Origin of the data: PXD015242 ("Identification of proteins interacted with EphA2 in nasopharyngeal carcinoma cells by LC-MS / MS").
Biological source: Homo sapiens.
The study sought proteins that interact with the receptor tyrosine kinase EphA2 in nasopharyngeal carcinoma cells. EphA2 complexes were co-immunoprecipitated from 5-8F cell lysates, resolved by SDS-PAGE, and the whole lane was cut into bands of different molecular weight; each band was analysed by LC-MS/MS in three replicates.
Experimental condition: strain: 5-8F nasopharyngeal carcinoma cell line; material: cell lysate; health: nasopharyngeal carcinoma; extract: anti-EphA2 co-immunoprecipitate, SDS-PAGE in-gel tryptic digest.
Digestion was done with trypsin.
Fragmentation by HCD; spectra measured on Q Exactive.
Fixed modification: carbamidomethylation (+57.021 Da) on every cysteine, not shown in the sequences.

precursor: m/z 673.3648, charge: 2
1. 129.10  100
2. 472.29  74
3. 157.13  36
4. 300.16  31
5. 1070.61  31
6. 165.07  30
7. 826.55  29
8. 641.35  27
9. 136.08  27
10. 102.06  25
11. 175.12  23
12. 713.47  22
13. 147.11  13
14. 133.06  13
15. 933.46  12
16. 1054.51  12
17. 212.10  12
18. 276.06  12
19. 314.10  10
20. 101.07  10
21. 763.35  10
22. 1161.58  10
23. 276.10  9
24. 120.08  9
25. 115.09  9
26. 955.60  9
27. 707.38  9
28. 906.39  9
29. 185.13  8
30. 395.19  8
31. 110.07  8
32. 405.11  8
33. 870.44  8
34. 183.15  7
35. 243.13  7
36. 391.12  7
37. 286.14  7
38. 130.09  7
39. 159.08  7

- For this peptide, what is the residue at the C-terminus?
  R, arginine.

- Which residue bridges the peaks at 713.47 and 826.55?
  Difference 113.08, in line with leucine or isoleucine (L/I) (residue mass 113.08).

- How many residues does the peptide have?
  Number of residues: 11.

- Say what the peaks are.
  175.12 y1 +R
472.29 y4 +PIS
713.47 y6 +LK
826.55 y7 +L
955.60 y8 +E
1070.61 y9 +D
276.10 b2 +M(+15.99)Q
391.12 b3 +D
212.10 b2-CH4SO
101.07 imm(Q)
102.06 imm(E)

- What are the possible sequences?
  M(+15.99)QDELLKPISR
Assignment confidence: confident

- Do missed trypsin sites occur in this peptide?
  Zero.

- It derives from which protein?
  Little elongation complex subunit 2 (ICE2, Q659A1), residues 651 to 661.

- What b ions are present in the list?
  b2 and b3.